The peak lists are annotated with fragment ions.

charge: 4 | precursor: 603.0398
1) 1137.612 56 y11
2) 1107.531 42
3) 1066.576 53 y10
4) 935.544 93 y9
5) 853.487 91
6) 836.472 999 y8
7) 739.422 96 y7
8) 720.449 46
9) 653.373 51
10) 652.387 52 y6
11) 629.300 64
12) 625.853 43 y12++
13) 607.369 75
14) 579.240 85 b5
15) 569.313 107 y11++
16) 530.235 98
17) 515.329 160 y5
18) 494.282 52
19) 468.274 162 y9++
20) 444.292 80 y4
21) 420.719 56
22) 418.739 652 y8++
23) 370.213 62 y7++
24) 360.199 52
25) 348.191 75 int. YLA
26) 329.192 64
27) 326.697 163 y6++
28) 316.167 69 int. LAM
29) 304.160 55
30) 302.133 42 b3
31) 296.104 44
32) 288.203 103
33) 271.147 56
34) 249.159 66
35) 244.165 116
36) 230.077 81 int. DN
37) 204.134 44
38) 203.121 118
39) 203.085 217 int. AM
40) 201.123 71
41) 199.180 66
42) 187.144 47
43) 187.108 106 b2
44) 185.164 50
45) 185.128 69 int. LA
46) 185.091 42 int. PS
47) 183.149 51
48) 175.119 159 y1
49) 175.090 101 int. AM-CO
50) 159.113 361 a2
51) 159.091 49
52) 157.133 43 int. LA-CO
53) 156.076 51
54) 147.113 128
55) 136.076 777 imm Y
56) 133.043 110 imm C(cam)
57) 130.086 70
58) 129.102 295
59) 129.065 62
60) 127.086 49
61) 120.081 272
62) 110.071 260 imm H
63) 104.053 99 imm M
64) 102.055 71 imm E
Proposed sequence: SVDNYQEC[+57.0215]YLAMVPSHAVVAR, probability 99%
Modified residues: carbamidomethylation on C8; Molecular formula: C104H161N29O33S2; Theoretical neutral mass: 2408.1253 Da; Bonds covered: 13 of 20; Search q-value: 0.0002; Order taken from the database: S1-V2, N4-Y5, Q6-Y9, V18-A20
Probably co-isolated: TRHVIIIMTDGLHNMGGDPVTVIHDIR, charge 5, m/z 602.92; its peaks: y2 288.203, b4 494.282, b5 607.369, y5 653.373, b6 720.449, y7 853.487

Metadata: Digestion of the proteins employed trypsin. Data were collected on Q Exactive HF-X.